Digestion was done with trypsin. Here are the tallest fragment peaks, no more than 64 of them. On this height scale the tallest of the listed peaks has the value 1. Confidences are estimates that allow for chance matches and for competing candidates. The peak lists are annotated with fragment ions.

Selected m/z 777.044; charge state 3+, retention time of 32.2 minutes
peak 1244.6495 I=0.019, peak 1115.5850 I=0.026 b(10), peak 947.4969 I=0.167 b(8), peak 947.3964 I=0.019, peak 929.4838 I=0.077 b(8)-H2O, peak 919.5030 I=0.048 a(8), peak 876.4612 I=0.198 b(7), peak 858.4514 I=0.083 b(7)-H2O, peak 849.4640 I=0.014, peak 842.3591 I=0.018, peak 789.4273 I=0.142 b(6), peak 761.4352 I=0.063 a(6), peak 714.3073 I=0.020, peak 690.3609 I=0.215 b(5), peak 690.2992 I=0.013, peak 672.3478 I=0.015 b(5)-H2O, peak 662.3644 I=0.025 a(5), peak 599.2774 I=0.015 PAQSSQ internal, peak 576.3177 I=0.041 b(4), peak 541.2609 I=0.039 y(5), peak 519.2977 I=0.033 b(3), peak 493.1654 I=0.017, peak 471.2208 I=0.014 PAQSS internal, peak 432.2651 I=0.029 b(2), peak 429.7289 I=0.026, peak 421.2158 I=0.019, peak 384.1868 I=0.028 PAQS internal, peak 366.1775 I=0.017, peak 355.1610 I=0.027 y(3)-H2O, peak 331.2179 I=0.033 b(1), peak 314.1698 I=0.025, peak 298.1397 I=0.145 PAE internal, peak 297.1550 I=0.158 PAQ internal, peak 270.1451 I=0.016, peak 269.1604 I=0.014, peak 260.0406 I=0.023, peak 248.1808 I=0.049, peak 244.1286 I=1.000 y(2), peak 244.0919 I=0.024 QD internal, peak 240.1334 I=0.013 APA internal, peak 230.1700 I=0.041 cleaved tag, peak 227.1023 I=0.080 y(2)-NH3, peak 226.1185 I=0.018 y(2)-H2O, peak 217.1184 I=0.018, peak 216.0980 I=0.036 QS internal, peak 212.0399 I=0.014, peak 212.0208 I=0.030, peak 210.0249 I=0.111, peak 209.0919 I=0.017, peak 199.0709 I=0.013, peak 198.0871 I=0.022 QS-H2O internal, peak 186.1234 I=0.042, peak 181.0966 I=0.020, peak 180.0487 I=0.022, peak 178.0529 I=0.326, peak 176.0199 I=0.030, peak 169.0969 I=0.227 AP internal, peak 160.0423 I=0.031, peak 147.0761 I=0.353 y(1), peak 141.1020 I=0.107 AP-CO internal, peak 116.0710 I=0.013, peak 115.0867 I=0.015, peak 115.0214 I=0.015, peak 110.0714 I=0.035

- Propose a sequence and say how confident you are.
  [TMT6plex]-TTSGNVSAPAQSSQDGAPAEPQ, near certain

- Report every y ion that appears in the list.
  y1, y2 and y5.

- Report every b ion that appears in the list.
  b1, b2, b3, b4, b5, b6, b7, b8 and b10.

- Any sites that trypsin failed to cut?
  None.